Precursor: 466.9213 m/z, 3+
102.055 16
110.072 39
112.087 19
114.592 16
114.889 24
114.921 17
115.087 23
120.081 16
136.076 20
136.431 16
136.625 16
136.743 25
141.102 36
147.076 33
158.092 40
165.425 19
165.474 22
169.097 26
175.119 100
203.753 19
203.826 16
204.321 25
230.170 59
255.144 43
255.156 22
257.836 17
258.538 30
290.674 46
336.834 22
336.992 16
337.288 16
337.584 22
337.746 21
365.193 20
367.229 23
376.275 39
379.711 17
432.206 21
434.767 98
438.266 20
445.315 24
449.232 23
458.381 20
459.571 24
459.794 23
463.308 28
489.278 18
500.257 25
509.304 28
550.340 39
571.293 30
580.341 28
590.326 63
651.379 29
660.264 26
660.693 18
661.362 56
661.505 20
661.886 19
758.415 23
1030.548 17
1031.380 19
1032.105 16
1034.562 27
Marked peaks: 175.12 = y1 | 367.23 = b1 | 438.27 = b2 | 509.30 = b3 | 255.16 = b3^2+ | 580.34 = b4 | 290.67 = b4^2+ | 651.38 = b5 | 158.09 = y1-NH3 | 500.26 = y5-CH4SO | 571.29 = y6-CH4SO | 110.07 = imm H | 112.09 = imm R-NH3 | 230.17 = intact tag
Leading candidate: [TMT6plex]-HAAAALAAM[Oxidation]NGR, good, 95%
Mods: a TMT 6/10/11-plex tag on the N-terminus and oxidation on M9
Share of listed intensity explained: 29%
Backbone bonds with an ion: 6 of 11
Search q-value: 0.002
Protein: Cytotoxic granule associated RNA binding protein TIA1 (Tia1, P52912)

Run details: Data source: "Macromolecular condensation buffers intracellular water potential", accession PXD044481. Material from Mus musculus was analysed. Experimental condition: material: primary lung fibroblasts; tmt channels: control, hypoosmotic, hyperosmotic, low temperature, high temperature (duplicates) mixed in one run. Proteolysis was carried out with trypsin. How were the spectra acquired? On Q Exactive, using HCD.